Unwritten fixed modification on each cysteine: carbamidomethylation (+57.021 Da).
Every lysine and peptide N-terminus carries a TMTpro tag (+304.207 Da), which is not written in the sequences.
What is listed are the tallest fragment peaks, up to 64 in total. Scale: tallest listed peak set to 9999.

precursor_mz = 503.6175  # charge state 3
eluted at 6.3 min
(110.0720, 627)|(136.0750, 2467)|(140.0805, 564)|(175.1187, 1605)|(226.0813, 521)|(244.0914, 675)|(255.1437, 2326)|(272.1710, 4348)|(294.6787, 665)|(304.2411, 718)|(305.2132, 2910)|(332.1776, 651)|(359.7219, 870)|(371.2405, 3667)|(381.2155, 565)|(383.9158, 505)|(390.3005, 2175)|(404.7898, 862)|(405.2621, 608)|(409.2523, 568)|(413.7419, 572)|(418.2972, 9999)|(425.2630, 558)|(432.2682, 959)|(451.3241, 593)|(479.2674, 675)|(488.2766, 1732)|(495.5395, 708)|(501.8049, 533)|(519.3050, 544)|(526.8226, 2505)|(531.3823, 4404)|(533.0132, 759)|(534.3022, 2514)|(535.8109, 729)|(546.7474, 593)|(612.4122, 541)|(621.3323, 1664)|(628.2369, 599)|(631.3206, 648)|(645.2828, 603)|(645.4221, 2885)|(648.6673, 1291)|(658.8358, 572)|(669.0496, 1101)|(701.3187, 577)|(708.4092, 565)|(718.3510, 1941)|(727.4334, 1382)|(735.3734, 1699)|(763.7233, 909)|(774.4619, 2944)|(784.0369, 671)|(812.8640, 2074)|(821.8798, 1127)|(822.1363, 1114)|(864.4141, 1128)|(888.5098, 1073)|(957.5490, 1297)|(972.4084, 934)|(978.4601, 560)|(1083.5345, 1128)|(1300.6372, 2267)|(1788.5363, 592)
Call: LLNENSYVPR
ID confidence: confident
Mods: only the fixed ones
Calculated mass: 1507.8319 Da
Backbone bonds with an ion: 9 of 9
Protein: Transferrin receptor protein 1 (TFRC, P02786)
Residues: 146-155
Measured neutral mass: 1507.831 Da
Order not shown by the fragments: none
Explained peaks:
Imm-Y 136.0750
y1 175.1187
int(NE-H2O) 226.0813
int(NE) 244.0914
y2-NH3 255.1437
y2 272.1710
cleaved tag 305.2132
y3 371.2405
a1 390.3005
b1 418.2972
b2 531.3823
y4 534.3022
y5 621.3323
b3 645.4221
y6-NH3 718.3510
y6 735.3734
b4 774.4619
y7 864.4141
b5 888.5098
y8 978.4601

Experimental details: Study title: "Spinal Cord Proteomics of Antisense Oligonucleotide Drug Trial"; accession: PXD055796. Sample organism: Homo sapiens. Conditions of this sample: run type: fraction series; material: spinal cord tissue; extract: high-pH reversed-phase peptide fraction; fraction: 86. Protease for the digest: trypsin. Instrument = Orbitrap Astral; fragmentation = HCD.